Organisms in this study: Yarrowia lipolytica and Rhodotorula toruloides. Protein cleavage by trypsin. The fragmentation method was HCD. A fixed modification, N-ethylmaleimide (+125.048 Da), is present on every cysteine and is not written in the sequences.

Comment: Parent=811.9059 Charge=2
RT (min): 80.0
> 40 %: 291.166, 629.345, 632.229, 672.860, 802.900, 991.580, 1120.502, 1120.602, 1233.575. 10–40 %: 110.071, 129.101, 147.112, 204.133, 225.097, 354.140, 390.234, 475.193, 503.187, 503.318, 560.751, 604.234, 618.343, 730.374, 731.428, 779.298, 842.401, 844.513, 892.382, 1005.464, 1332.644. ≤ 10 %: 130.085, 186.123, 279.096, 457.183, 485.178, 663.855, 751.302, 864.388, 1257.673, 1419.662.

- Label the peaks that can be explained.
  147.112 y1, 204.133 y2, 291.166 y3, 390.234 y4, 503.318 y5, 618.343 y6, 731.428 y7, 844.513 y8, 991.580 y9, 1257.673 y11, 629.345 y11++, 672.860 y12++, 730.374 y13++, 279.096 b2, 503.187 b4, 632.229 b5, 779.298 b6, 892.382 b7, 1005.464 b8, 1120.502 b9, 560.751 b9++, 1233.575 b10, 1332.644 b11, 129.101 y1-H2O, 130.085 y1-NH3, 186.123 y2-H2O, 663.855 y12-H2O++, 485.178 b4-H2O, 475.193 a4, 604.234 a5, 751.302 a6, 864.388 a7, 802.900 precursor-H2O++, 225.097 int SH, 354.140 int SHE, 110.071 immonium H

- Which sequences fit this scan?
  YDSHEFLLDIVSGK, firm, 99%

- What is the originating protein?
  Uncharacterized protein (FGENESH: predicted gene_5.106, A0A0K3CDS1, Rhodotorula toruloides), residues 1337 to 1350; number of other genes with the same peptide: 3.

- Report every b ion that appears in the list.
  b2, b4, b5, b6, b7, b8, b9, b10 and b11.

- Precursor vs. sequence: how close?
  The calculated value is m/z 811.9067, and the resulting error is -0.9 ppm.

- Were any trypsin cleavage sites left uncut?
  The peptide contains none.